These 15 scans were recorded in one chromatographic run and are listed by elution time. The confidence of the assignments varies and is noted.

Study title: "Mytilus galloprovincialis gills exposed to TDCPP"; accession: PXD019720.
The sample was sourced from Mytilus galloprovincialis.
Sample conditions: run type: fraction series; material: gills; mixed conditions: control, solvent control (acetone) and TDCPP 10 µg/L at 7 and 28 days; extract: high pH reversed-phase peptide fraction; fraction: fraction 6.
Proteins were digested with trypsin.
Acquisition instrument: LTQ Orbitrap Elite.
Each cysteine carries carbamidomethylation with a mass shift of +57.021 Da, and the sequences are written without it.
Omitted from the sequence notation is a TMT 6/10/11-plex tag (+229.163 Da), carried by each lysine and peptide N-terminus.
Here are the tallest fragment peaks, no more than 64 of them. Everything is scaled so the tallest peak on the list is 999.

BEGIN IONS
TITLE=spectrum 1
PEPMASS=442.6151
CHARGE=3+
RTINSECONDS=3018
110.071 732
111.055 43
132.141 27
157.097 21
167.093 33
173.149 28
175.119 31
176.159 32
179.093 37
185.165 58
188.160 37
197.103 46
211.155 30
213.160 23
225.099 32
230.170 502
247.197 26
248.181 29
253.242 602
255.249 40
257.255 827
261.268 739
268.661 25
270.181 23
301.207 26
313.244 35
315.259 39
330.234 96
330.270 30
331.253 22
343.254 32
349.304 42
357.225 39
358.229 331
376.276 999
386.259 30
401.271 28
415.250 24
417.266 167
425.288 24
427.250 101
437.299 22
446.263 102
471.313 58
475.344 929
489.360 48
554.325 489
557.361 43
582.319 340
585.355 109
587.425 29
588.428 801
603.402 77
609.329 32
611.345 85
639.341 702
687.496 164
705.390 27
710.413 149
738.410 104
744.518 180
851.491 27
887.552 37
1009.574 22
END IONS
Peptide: NGHTVIVK - possible
Peak assignments: 110.07 (imm H) | 185.17 (VI-CO internal) | 213.16 (VI internal) | 230.17 (whole tag) | 376.28 (y1) | 386.26 (y5-NH3²⁺) | 475.34 (y2) | 588.43 (y3) | 611.35 (a4) | 639.34 (b4) | 687.50 (y4) | 710.41 (a5) | 738.41 (b5) | 851.49 (b6)

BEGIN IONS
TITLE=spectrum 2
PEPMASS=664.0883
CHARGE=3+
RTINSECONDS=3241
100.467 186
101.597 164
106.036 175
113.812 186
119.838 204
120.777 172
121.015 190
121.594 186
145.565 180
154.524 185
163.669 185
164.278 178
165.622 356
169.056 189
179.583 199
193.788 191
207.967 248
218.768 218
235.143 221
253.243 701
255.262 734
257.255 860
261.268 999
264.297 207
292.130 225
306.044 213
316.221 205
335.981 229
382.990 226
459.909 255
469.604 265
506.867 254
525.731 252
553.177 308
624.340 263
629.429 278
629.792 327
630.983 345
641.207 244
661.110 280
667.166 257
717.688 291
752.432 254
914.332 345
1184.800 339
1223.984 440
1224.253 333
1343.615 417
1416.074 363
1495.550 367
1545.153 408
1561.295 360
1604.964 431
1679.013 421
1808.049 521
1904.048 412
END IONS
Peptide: unassigned

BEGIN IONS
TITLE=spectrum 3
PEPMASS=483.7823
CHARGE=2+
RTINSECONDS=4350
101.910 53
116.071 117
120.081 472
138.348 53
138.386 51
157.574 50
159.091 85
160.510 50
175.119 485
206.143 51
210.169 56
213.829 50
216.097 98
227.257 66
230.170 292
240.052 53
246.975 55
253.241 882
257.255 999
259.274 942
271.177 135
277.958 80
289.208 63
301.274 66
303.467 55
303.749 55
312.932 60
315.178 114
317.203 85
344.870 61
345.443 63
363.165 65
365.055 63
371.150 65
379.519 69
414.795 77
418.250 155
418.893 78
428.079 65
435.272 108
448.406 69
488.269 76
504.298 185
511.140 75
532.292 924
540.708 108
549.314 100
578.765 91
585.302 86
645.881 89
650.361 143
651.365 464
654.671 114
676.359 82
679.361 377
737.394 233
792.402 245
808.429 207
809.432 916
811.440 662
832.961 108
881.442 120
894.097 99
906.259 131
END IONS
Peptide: STGGFLR - possible
Peak assignments: 120.08 (imm F) | 175.12 (y1) | 216.10 (TGG internal) | 230.17 (whole tag) | 271.18 (y2-NH3) | 289.21 (a1) | 317.20 (b1) | 363.17 (TGGF internal) | 418.25 (b2) | 435.27 (y3) | 504.30 (a4) | 532.29 (b4) | 549.31 (y5) | 650.36 (y6) | 651.37 (a5) | 679.36 (b5)

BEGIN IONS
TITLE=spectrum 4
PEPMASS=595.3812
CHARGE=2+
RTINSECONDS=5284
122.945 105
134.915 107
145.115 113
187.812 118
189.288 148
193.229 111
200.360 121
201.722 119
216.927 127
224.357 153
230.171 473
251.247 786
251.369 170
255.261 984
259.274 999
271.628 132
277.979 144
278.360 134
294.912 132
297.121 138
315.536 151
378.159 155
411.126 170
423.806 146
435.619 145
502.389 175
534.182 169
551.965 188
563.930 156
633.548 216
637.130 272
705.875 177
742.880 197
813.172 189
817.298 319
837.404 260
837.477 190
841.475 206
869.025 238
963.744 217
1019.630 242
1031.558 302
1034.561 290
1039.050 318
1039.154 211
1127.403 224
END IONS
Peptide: none found

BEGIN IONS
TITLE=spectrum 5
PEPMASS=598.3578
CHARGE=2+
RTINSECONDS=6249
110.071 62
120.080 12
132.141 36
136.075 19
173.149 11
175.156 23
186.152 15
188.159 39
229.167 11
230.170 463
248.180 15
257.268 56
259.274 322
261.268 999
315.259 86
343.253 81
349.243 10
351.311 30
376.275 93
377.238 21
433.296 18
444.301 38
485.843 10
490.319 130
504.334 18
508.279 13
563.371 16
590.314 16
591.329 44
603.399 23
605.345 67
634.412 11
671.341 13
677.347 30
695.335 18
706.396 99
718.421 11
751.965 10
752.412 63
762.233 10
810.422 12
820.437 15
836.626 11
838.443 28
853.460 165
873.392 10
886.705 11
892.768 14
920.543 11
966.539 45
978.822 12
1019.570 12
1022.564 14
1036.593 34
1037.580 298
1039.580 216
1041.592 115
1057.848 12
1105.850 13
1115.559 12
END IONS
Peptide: ITFDGGK - probable
Elemental formula: C49[13C]8H92N10[15N]2O15; Taxon: Mytilus galloprovincialis
Peak assignments: 120.08 (imm F) | 230.17 (whole tag) | 315.26 (a1) | 343.25 (b1) | 376.28 (y1) | 433.30 (y2) | 444.30 (b2) | 490.32 (y3) | 563.37 (a3) | 605.35 (y4) | 706.40 (b4) | 752.41 (y5) | 820.44 (b6) | 853.46 (y6)

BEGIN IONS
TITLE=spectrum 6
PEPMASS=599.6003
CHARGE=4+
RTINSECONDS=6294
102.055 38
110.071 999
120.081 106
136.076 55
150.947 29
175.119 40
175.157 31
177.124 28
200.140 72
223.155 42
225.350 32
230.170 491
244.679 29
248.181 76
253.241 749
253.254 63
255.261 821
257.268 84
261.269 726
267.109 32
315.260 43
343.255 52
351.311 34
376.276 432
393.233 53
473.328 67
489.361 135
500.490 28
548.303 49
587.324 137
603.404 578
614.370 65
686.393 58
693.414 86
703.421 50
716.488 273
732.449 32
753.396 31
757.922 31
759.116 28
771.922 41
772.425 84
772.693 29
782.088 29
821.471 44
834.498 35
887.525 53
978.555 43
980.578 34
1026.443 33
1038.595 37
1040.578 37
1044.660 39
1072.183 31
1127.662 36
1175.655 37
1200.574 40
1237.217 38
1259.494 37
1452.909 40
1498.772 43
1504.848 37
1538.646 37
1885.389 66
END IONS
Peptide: IEDVKPEGSEHINLK - confident
Elemental formula: C98[13C]12H182N23[15N]3O32; Taxon: Mytilus galloprovincialis
Peak assignments: 102.06 (imm E) | 110.07 (imm H) | 230.17 (whole tag) | 315.26 (a1) | 343.26 (b1) | 376.28 (y1) | 489.36 (y2) | 587.32 (b3) | 603.40 (y3) | 686.39 (b4) | 716.49 (y4) | 771.92 (b10²⁺)

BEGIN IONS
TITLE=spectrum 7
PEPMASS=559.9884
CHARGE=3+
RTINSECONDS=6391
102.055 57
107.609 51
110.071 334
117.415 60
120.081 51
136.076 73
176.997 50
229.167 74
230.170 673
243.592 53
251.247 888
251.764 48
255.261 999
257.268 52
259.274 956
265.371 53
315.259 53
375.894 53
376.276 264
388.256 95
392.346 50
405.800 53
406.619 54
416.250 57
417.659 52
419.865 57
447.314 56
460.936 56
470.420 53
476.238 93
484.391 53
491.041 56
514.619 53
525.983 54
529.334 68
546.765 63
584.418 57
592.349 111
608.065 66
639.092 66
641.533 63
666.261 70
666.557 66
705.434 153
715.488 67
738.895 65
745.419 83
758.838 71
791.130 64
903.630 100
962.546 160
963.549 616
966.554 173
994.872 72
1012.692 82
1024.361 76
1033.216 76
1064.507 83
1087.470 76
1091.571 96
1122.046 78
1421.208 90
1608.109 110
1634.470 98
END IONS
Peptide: no peptide assigned

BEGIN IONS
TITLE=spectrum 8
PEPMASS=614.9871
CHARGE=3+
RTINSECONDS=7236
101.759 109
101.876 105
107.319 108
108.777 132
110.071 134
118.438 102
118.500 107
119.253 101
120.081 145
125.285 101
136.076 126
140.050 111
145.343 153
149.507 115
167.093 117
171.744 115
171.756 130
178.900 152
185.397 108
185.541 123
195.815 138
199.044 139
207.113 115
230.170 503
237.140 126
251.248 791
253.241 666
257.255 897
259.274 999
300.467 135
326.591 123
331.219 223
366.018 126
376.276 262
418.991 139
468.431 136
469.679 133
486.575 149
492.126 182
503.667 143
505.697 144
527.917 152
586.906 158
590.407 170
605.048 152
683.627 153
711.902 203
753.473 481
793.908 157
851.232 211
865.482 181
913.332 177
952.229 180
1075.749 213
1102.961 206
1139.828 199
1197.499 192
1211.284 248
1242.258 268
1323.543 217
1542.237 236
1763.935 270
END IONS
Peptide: no reliable match

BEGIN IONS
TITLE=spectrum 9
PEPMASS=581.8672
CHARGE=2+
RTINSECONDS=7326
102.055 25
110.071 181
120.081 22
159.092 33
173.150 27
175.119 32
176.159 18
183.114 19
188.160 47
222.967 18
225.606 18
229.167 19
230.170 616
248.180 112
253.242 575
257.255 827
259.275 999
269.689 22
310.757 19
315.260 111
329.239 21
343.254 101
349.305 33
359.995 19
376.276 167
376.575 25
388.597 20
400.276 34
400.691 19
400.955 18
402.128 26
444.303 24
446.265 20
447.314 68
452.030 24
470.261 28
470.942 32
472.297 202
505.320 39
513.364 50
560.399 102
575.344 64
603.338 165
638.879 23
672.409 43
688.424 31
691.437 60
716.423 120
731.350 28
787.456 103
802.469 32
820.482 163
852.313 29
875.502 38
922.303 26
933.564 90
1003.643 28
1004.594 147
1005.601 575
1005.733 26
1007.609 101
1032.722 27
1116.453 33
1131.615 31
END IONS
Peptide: no reliable match

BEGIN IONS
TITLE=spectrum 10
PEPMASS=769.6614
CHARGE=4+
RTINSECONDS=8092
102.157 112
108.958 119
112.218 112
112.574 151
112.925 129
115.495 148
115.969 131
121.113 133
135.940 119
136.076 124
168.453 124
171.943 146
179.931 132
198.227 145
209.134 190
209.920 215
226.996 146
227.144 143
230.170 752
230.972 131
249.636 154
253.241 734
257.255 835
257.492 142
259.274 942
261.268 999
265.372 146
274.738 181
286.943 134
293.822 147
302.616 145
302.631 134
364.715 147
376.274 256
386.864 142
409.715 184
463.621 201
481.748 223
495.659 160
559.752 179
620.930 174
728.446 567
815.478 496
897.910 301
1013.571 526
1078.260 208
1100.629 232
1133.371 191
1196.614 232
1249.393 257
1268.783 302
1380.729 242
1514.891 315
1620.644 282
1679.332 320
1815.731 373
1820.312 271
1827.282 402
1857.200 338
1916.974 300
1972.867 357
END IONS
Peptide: none found

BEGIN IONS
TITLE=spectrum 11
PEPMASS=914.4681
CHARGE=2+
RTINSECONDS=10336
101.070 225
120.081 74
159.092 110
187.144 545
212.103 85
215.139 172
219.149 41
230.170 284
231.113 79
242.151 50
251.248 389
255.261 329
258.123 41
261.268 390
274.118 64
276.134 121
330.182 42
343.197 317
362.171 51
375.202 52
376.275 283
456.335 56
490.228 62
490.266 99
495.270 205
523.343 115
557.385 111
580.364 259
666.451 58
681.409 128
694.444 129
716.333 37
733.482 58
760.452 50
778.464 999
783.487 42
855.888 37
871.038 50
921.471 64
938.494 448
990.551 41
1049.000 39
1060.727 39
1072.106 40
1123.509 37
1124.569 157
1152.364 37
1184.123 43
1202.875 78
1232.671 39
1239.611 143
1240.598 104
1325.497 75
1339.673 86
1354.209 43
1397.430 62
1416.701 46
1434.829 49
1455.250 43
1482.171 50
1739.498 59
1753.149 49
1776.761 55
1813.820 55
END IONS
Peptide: unassigned

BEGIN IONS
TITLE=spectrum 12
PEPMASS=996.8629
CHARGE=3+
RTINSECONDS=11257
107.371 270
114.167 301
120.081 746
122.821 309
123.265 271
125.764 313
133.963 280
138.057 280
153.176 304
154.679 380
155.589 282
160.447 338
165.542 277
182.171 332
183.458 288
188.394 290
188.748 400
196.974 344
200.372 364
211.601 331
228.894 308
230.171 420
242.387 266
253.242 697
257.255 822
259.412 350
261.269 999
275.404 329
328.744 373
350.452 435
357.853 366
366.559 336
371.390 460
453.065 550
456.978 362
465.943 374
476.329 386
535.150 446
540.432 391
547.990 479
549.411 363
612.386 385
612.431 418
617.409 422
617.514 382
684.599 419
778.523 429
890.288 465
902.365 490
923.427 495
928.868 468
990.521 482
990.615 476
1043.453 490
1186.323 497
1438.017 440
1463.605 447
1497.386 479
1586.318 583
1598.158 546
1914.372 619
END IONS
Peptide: no confident match

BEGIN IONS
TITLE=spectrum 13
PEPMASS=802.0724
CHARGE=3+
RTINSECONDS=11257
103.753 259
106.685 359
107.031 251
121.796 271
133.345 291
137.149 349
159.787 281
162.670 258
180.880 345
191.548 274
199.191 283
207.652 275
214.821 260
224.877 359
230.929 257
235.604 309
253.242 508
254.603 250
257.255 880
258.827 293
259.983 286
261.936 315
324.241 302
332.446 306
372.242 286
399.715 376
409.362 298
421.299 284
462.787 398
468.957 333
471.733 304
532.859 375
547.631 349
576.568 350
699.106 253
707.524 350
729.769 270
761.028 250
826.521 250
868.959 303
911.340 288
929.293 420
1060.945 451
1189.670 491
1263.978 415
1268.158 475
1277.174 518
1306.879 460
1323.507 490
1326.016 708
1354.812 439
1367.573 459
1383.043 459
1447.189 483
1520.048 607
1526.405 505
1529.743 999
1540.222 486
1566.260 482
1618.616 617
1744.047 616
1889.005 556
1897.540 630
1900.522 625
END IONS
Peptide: no confident match

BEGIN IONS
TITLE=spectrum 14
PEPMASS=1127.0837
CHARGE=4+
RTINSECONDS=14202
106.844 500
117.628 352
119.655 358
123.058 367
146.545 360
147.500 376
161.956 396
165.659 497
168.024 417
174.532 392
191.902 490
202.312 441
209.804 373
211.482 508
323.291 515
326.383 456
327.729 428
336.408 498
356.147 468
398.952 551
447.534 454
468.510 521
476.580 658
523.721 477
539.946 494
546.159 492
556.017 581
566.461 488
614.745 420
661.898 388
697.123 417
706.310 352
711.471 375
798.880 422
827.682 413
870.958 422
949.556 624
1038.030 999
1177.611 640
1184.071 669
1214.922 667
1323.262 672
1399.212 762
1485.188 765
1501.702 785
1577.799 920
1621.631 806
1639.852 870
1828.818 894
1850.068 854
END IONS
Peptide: no confident match

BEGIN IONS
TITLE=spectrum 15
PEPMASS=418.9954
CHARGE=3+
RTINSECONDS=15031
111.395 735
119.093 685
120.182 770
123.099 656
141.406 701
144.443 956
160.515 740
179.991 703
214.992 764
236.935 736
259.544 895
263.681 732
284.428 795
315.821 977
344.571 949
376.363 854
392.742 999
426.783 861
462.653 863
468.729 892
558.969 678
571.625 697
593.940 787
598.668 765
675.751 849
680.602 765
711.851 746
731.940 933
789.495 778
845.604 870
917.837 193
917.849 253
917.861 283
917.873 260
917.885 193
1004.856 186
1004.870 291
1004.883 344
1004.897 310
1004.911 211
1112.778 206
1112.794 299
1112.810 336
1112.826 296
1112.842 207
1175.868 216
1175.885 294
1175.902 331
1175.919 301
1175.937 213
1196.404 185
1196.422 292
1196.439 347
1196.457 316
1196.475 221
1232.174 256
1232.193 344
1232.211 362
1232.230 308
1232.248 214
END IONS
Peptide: none found